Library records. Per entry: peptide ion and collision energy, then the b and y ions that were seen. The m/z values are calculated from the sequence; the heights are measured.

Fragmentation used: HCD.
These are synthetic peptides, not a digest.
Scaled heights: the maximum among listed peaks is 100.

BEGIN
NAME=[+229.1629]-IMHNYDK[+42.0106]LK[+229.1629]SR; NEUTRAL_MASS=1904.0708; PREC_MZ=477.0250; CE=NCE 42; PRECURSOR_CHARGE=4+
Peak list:
175.119	14% (y(1))
262.151	6% (y(2))
306.180	15% (b(3)(2+))
310.208	4% (y(3)(2+))
343.254	100% (b(1))
363.202	14% (b(4)(2+))
366.750	8% (y(4)(2+))
444.734	1% (b(5)(2+))
451.803	39% (y(5)(2+))
474.295	99% (b(2))
477.935	1% (y(9)(3+))
502.247	3% (b(6)(2+))
509.316	17% (y(6)(2+))
590.848	14% (y(7)(2+))
611.354	10% (b(3))
619.409	2% (y(3))
647.869	14% (y(8)(2+))
725.397	2% (b(4))
732.493	1% (y(4))
902.598	1% (y(5))
1003.487	2% (b(6))
END

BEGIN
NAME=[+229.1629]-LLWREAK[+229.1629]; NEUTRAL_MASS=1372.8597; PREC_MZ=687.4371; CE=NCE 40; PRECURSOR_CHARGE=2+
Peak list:
343.254	100% (b(1))
366.732	7% (y(4)(2+))
376.276	56% (y(1))
399.763	4% (b(4)(2+))
447.313	45% (y(2))
456.338	76% (b(2))
459.772	11% (y(5)(2+))
464.284	4% (b(5)(2+))
499.803	3% (b(6)(2+))
516.314	13% (y(6)(2+))
576.355	38% (y(3))
642.418	24% (b(3))
732.457	9% (y(4))
798.519	13% (b(4))
918.536	10% (y(5))
927.561	10% (b(5))
998.598	6% (b(6))
1031.620	11% (y(6))
END

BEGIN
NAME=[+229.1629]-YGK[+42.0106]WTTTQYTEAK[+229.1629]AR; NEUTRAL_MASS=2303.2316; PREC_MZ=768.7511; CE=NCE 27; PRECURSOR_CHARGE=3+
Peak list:
175.119	72% (y(1))
246.156	20% (y(2))
337.729	100% (y(4)(2+))
393.234	63% (b(1))
402.250	15% (y(5)(2+))
452.774	17% (y(6)(2+))
534.306	25% (y(7)(2+))
598.335	31% (y(8)(2+))
620.361	63% (b(3))
648.859	31% (y(9)(2+))
674.451	15% (y(4))
699.383	32% (y(10)(2+))
749.907	50% (y(11)(2+))
751.380	17% (b(10)(2+))
803.494	20% (y(5))
806.440	45% (b(4))
842.946	66% (y(12)(2+))
904.541	44% (y(6))
907.488	20% (b(5))
956.510	85% (y(14)(2+))
1008.535	31% (b(6))
1030.049	20% (b(13)(2+))
1065.567	52% (b(14)(2+))
1067.605	31% (y(7))
1109.583	23% (b(7))
END

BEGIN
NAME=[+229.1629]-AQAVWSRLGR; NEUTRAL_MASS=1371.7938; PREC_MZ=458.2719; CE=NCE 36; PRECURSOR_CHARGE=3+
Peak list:
175.119	22% (y(1))
232.140	8% (y(2))
251.166	3% (y(4)(2+))
294.682	5% (y(5)(2+))
301.207	12% (b(1))
345.224	19% (y(3))
387.722	7% (y(6)(2+))
429.266	54% (b(2))
437.256	4% (y(7)(2+))
472.775	6% (y(8)(2+))
500.303	100% (b(3))
514.796	9% (b(7)(2+))
536.804	16% (y(9)(2+))
571.338	50% (b(8)(2+))
588.358	6% (y(5))
599.371	49% (b(4))
599.848	13% (b(9)(2+))
774.437	8% (y(6))
785.451	4% (b(5))
872.483	2% (b(6))
873.505	4% (y(7))
944.542	3% (y(8))
END

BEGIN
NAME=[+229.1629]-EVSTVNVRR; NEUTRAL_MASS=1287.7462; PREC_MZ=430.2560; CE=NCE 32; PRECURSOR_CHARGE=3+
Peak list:
175.119	78% (y(1))
215.648	9% (y(3)(2+))
272.669	5% (y(4)(2+))
322.204	9% (y(5)(2+))
331.220	11% (y(2))
359.213	35% (b(1))
372.727	6% (y(6)(2+))
416.243	17% (y(7)(2+))
458.281	38% (b(2))
465.778	40% (y(8)(2+))
544.331	33% (y(4))
545.313	63% (b(3))
557.825	38% (b(8)(2+))
643.400	7% (y(5))
646.361	100% (b(4))
744.448	6% (y(6))
745.429	18% (b(5))
831.480	9% (y(7))
859.472	16% (b(6))
930.548	6% (y(8))
958.541	7% (b(7))
END

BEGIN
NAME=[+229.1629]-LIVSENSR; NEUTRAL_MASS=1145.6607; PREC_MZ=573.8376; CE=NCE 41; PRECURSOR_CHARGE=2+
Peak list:
175.119	63% (y(1))
262.151	16% (y(2))
343.254	100% (b(1))
376.194	45% (y(3))
456.338	91% (b(2))
505.237	8% (y(4))
555.407	60% (b(3))
592.269	26% (y(5))
642.439	37% (b(4))
691.337	39% (y(6))
771.481	31% (b(5))
804.421	56% (y(7))
885.524	12% (b(6))
END

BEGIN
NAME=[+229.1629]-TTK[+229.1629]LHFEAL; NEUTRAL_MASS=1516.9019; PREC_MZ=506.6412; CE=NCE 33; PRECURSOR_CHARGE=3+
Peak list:
132.102	8% (y(1))
203.139	8% (y(2))
395.265	8% (b(3)(2+))
451.807	58% (b(4)(2+))
479.250	1% (y(4))
520.337	100% (b(5)(2+))
593.871	12% (b(6)(2+))
616.309	2% (y(5))
658.392	17% (b(7)(2+))
693.911	5% (b(8)(2+))
END

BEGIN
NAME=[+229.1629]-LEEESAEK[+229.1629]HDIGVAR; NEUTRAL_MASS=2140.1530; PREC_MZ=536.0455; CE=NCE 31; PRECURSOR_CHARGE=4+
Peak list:
175.119	31% (y(1))
343.254	8% (b(1))
375.563	22% (y(8)(3+))
384.212	33% (y(7)(2+))
402.246	44% (y(4))
418.577	6% (y(9)(3+))
442.256	8% (y(10)(3+))
471.267	22% (y(11)(3+))
472.297	14% (b(2))
504.608	19% (b(9)(3+))
515.330	50% (y(5))
542.951	100% (b(10)(3+))
562.841	22% (y(8)(2+))
580.645	22% (b(11)(3+))
599.653	8% (b(12)(3+))
601.339	36% (b(3))
627.362	28% (y(9)(2+))
630.357	56% (y(6))
656.354	14% (b(14)(3+))
662.880	22% (y(10)(2+))
687.879	67% (b(8)(2+))
706.396	22% (y(11)(2+))
730.382	36% (b(4))
767.416	19% (y(7))
817.414	19% (b(5))
870.464	6% (b(11)(2+))
888.451	11% (b(6))
1017.494	11% (b(7))
END

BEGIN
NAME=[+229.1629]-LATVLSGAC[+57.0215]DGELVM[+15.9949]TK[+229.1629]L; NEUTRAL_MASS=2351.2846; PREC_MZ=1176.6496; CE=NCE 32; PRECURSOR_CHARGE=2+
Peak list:
343.254	52% (b(1))
414.291	52% (b(2))
489.360	33% (y(2))
515.339	52% (b(3))
590.407	33% (y(3))
614.407	100% (b(4))
727.492	90% (b(5))
737.443	24% (y(4))
814.524	57% (b(6))
836.511	14% (y(5))
871.545	14% (b(7))
942.582	29% (b(8))
949.595	10% (y(6))
970.008	5% (y(16)(2+))
1078.638	5% (y(7))
1102.613	14% (b(9))
1111.102	29% (b(17)(2+))
1135.659	57% (y(8))
1217.640	43% (b(10))
1403.704	10% (b(12))
1516.788	10% (b(13))
1538.776	10% (y(12))
1615.856	10% (b(14))
END

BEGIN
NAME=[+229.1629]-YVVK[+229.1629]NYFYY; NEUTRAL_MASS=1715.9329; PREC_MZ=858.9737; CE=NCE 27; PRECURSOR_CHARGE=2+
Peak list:
345.145	4% (y(2))
393.234	15% (b(1))
474.818	10% (b(4)(2+))
492.302	12% (b(2))
531.839	13% (b(5)(2+))
591.370	9% (b(3))
613.371	42% (b(6)(2+))
686.905	100% (b(7)(2+))
768.437	98% (b(8)(2+))
948.628	5% (b(4))
1062.671	3% (b(5))
1126.577	13% (y(6))
1225.646	14% (y(7))
1324.714	14% (y(8))
1372.803	2% (b(7))
END

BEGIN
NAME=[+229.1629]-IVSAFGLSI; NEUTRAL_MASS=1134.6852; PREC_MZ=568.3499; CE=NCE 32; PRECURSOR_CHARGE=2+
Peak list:
132.102	13% (y(1))
219.134	51% (y(2))
343.254	6% (b(1))
442.323	6% (b(2))
529.355	7% (b(3))
600.392	37% (b(4))
747.460	18% (b(5))
804.482	100% (b(6))
917.566	28% (b(7))
1004.598	4% (b(8))
END

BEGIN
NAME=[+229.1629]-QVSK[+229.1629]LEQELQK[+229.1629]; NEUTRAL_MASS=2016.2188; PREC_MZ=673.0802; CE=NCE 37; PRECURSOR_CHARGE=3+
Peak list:
358.229	76% (b(1))
376.276	71% (y(1))
451.297	37% (b(4)(2+))
457.297	34% (b(2))
504.334	53% (y(2))
507.839	26% (b(5)(2+))
544.329	16% (b(3))
572.361	82% (b(6)(2+))
617.418	55% (y(3))
636.390	42% (b(7)(2+))
700.911	100% (b(8)(2+))
737.456	13% (y(8)(2+))
746.461	37% (y(4))
757.453	34% (b(9)(2+))
780.972	39% (y(9)(2+))
821.482	39% (b(10)(2+))
830.506	74% (y(10)(2+))
874.520	39% (y(5))
901.587	8% (b(4))
1003.562	29% (y(6))
1116.646	24% (y(7))
1143.714	11% (b(6))
1271.772	3% (b(7))
1400.815	8% (b(8))
1513.899	5% (b(9))
END

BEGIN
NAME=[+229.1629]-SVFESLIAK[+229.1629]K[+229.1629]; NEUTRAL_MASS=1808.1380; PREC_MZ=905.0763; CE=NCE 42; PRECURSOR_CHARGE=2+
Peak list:
317.202	100% (b(1))
376.276	62% (y(1))
416.271	58% (b(2))
559.389	5% (y(6)(2+))
563.339	30% (b(3))
692.382	45% (b(4))
733.534	36% (y(2))
779.414	60% (b(5))
804.571	41% (y(3))
892.498	49% (b(6))
917.655	23% (y(4))
1005.582	31% (b(7))
1030.739	8% (y(5))
1076.619	11% (b(8))
1117.771	22% (y(6))
1246.813	7% (y(7))
1393.882	11% (y(8))
END

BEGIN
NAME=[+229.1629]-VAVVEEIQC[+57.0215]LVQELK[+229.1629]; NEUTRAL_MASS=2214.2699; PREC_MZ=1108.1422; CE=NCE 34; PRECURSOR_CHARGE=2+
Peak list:
329.239	69% (b(1))
376.276	70% (y(1))
400.276	90% (b(2))
489.360	44% (y(2))
499.344	100% (b(3))
598.413	52% (b(4))
618.402	29% (y(3))
727.455	38% (b(5))
746.461	39% (y(4))
845.529	20% (y(5))
856.498	54% (b(6))
958.613	11% (y(6))
969.582	25% (b(7))
1097.640	13% (b(8))
1118.644	14% (y(7))
1246.703	10% (y(8))
1257.671	6% (b(9))
1359.787	5% (y(9))
1370.755	4% (b(10))
1469.823	3% (b(11))
1488.829	4% (y(10))
1617.872	3% (y(11))
1716.940	1% (y(12))
END